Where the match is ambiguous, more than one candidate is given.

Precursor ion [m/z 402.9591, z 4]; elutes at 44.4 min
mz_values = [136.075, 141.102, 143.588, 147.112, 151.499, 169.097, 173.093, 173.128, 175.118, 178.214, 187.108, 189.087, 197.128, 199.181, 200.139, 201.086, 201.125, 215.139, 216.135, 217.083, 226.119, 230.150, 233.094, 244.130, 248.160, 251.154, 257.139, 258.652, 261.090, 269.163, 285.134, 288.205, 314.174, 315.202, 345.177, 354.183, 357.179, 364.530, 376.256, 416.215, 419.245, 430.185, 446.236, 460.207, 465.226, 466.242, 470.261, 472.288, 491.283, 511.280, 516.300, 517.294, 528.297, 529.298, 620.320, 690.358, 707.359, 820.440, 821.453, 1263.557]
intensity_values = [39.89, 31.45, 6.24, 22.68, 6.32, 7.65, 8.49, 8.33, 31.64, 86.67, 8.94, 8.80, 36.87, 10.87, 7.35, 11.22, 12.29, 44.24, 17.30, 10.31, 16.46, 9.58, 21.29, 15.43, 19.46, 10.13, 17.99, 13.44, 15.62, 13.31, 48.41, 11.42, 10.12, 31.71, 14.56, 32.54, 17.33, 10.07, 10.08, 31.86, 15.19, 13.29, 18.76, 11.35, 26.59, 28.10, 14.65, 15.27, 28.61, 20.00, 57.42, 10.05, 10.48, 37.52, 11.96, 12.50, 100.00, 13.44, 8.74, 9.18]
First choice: SKAELMEISEDKTK
Conf.: very high, 99%
Competing matches: -
Chemical formula: C67H117N17O26S
Backbone bonds with an ion: 10 of 13
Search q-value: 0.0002
Order not shown by the fragments: S1-K2, A3-E4, M6-E7
Annotated peaks:
147.112  y1
216.135  b2
230.150  y2-H2O
248.160  y2
269.163  b3-H2O
314.174  int AEL
345.177  y6-H2O++
354.183  y6++
376.256  y3
416.215  b4
460.207  int SEDK
465.226  y12+++
466.242  y8-H2O++
491.283  y4
511.280  b5-H2O
529.298  b5
620.320  y5
707.359  y6
820.440  y7

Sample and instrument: The sample was taken from Homo sapiens. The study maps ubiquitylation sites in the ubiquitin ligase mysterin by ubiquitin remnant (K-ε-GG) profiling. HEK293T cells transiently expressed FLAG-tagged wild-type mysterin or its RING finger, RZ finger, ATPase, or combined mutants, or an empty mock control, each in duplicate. Sample details: strain: HEK293T; material: cells; genotype: mysterin RZ finger mutant (H4509A) overexpression; extract: K-ε-GG ubiquitin remnant peptide enrichment. Peptides were produced with trypsin as the protease. The spectra come from Orbitrap Fusion Lumos, and fragmentation was by HCD.